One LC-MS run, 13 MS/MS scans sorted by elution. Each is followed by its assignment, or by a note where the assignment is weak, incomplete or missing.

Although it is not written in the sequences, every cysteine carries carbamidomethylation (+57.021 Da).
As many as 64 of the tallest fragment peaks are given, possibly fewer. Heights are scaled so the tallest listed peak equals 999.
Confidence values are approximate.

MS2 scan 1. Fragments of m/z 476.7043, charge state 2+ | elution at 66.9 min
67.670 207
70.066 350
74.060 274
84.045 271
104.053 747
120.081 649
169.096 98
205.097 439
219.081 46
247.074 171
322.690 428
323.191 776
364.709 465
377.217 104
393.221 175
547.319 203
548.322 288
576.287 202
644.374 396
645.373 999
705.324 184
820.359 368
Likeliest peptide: MDEWNTR isolated at M+1 (likely, 75%)
Peak labels:
Imm-M 104.053
y6 820.359
Imm-T 74.060
Imm-E-18 84.045
y4 576.287
y5 705.324
b2 247.074
a2 219.081

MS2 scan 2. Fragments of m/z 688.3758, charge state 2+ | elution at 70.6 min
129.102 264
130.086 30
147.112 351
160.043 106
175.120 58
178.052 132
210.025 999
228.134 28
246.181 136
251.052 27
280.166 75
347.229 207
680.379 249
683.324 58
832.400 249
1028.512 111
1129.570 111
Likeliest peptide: AMRDAVSTPVTVK isolated at M+1 (probable, 85%)
Modifications: none; Backbone bonds with an ion: 4 of 12; From protein: tRNA-dihydrouridine(20/20a) synthase (dusA, Q88KX0)
Peak labels:
y1 147.112
y1-18 129.102
b8 832.400
y3 347.229
y2 246.181
b10 1028.512
b11 1129.570
y1-17 130.086

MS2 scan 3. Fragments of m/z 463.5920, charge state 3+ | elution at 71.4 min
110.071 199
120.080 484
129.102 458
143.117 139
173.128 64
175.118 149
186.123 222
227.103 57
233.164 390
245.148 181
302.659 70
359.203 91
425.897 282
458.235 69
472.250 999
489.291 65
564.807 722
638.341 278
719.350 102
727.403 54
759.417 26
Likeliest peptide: LFGKPEIN(+0.98)GTRR (confident, 99%)
Modifications: deamidation on N8; Backbone bonds with an ion: 7 of 11; From protein: Formate-dependent phosphoribosylglycinamide formyltransferase (purT, Q88MW1)
Peak labels:
y8^2+ 472.250
y10^2+ 564.807
Imm-F 120.080
a2 233.164
y11^3+ 425.897
y11^2+ 638.341
int. GK 186.123
y4^2+ 245.148
y1 175.118
y6^2+ 359.203
y5^2+ 302.659
y4 489.291
int. PE 227.103

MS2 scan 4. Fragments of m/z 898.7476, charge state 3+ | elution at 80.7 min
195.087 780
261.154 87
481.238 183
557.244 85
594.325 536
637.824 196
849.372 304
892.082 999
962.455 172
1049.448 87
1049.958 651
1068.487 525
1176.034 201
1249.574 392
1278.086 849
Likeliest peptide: HGFTNPDADRLSHGEHGGPDIGYDK isolated at M+2 (probable, 90%)
Modifications: none; Backbone bonds with an ion: 6 of 24; From protein: Dienelactone hydrolase (EDF85_1862, A0A9X8HL64)
Peak labels:
precursor-18^3+ 892.082
y24^2+ 1278.086
b2 195.087
b20^2+ isotope 1049.958
y20^2+ 1068.487
y23^2+ 1249.574
y22^2+ 1176.034
y18^2+ 962.455
b20^2+ 1049.448
b5 557.244

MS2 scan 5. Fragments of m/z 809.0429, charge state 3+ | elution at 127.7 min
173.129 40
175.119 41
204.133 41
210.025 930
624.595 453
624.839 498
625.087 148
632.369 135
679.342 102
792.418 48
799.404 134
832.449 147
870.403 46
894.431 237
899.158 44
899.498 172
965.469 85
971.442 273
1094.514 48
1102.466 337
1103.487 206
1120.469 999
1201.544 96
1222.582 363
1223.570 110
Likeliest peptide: RGDPLDTDTMVGAQASEQQFEK isolated at M+2 (probable, 90%)
Modifications: none; Backbone bonds with an ion: 6 of 21; From protein: Aldehyde dehydrogenase B (aldB_1, A0A1B2F2F4)
Peak labels:
y11 1222.582
b10 1102.466
b9 971.442
y5 679.342
b11 1201.544
y9 1094.514
b8 870.403

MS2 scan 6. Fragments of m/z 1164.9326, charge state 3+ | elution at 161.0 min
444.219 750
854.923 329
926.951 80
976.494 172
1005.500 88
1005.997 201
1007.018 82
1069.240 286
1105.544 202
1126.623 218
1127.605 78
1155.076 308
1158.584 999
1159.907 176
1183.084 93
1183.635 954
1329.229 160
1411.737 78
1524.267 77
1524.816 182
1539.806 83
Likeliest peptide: NGDFGDKTGVVLGHEGIGVVQEVGPGVTSLKPGDR isolated at M+2 (unlikely, 35%); else N(+0.98)GDFGDKTGVVLGHEGIGVVQEVGPGVTSLKPGDR isolated at M+1 (unlikely, 20%)
The 1 Da shift has two readings: isotope or deamidation.
Peak labels, taking the likeliest candidate:
precursor-17^3+ 1158.584
y12 1183.635
y4 444.219
y11 1126.623
b20^2+ 976.494
b24^2+ 1183.084
y15 1539.806
b19^2+ 926.951
y14 1411.737
b31^2+ 1524.267

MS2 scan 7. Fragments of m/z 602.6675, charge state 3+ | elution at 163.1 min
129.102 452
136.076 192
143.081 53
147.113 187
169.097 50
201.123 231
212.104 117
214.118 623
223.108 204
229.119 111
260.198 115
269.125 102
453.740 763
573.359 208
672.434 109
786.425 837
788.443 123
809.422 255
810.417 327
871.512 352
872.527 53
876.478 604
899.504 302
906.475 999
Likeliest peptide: FRGPISQIPPMYSALK isolated at M+1 (probable, 90%)
Modifications: none; Backbone bonds with an ion: 5 of 15; From protein: tRNA pseudouridine synthase B (truB, A5W985)
Peak labels:
y8 906.475
b7 786.425
y8^2+ 453.740
y1-18 129.102
a8 871.512
b8 899.504
y7 809.422
y4-17^2+ 201.123
Imm-Y 136.076
y1 147.113
y2 260.198

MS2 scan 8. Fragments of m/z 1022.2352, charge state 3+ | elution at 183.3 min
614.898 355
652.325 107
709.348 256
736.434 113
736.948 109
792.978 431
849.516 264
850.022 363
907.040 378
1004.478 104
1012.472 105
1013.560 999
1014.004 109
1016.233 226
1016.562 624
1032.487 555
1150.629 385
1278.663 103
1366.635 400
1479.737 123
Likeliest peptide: LVLRPLLASHKQDIIDQATEIGTADFAK isolated at M+1 (probable, 90%)
Modifications: none; Backbone bonds with an ion: 7 of 27; From protein: tRNA sulfurtransferase (thiI, Q88CY4)
Peak labels:
precursor-17^3+ isotope 1016.562
b14^2+ 792.978
y13 1366.635
b16^2+ 907.040
b15^2+ isotope 850.022
b11^2+ 614.898
b15^2+ 849.516
y7 709.348
precursor-17^3+ 1016.233
y14 1479.737
b13^2+ 736.434
y6 652.325

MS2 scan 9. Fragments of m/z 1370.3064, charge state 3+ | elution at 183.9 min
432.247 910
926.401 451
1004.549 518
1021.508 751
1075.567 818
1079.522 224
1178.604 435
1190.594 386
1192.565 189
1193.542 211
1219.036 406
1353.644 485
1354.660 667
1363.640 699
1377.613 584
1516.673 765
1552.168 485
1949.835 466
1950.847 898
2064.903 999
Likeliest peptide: AKYHGYDNEQEGVM(+15.99)DVVNGKADAFVYDAPYNVVAVDK isolated at M+2 (possible, 60%)
Peak labels:
y4 432.247
y10 1075.567
b27^2+ 1516.673
y19^2+ 1021.508
precursor-18^3+ 1363.640
b25^2+ 1377.613
y9 1004.549
y12 1353.644
b28^2+ 1552.168
b22^2+ 1219.036
y11 1190.594

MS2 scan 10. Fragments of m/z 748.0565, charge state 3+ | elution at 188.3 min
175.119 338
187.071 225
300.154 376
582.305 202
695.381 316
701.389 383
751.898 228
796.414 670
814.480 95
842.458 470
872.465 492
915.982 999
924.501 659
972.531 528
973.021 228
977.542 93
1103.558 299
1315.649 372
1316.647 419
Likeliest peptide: MNRPTPVKPDNFFLMIYR isolated at M+3 (probable, 90%)
Modifications: none; Backbone bonds with an ion: 7 of 17; From protein: Histidine kinase (PP_4910, Q88DB7)
Peak labels:
b7 796.414
b8 924.501
y6 842.458
y10 isotope 1316.647
y10 1315.649
y1 175.119
y5 695.381
y8 1103.558
y4 582.305

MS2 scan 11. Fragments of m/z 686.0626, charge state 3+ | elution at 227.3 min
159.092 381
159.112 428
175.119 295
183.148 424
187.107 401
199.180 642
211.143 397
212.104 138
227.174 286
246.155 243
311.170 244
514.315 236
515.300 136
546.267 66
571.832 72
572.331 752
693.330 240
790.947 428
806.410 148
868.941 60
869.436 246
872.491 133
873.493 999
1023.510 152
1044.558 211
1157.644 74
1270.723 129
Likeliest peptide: LLTFPNVIITAHQAFLTR isolated at M+1 (probable, 90%)
Modifications: none; Backbone bonds with an ion: 6 of 17; From protein: D-lactate dehydrogenase (ldhA, Q88MC4)
Peak labels:
a2 199.180
y14^2+ 790.947
y1 175.119
b2 227.174
int. PNV 311.170
y9 1044.558
y11 1270.723
y10 1157.644

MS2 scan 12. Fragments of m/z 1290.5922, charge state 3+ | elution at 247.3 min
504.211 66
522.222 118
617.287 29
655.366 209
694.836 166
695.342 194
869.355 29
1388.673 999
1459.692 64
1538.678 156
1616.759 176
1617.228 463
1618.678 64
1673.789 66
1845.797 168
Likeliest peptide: TDSFALGVCNGCQMMSNLHELIPGTEYWPHFVR isolated at M+3 (possible, 40%); else TDSFALGVCN(+0.98)GCQMMSNLHELIPGTEYWPHFVR isolated at M+2 (unlikely, 15%)
The 1 Da shift has two readings: isotope or deamidation.
Peak labels, taking the likeliest candidate:
y11 1388.673
y5 655.366
y11^2+ isotope 695.342
y27^2+ 1616.759
y11^2+ 694.836
y25^2+ 1538.678
b5 522.222
b5-18 504.211
b6-18 617.287

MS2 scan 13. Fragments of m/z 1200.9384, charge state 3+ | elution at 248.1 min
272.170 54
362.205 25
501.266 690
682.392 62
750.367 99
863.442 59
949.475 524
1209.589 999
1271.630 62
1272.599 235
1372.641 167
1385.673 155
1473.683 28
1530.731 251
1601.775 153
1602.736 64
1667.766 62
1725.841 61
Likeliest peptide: ILPQMVEADSGM(+15.99)IINIGSIAGTYPYPGGNVYGASK isolated at M+1 (unlikely, 35%); else ILPQMVESDSGMIINIGSIAGTYPYPGGNVYGASK isolated at M+1 (unlikely, 15%); else ILPQM(+15.99)VEADSGMIINIGSIAGTYPYPGGNVYGASK isolated at M+1 (unlikely, 5%)
Peak labels, taking the likeliest candidate:
y12 1209.589
y10 949.475
y15 1530.731
y13 1372.641
y16 1601.775
b6 682.392
y14 1473.683
y4 362.205

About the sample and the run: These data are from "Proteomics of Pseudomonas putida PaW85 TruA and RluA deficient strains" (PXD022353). Taxonomy: Pseudomonas putida KT2440. The sample: strain: PaW85 (KT2440 isogenic); material: whole cells; genotype: rluA deletion; medium: M9 glucose + casamino acids; time: mid-log phase. Digestion enzyme: trypsin. MS used: LTQ Orbitrap XL.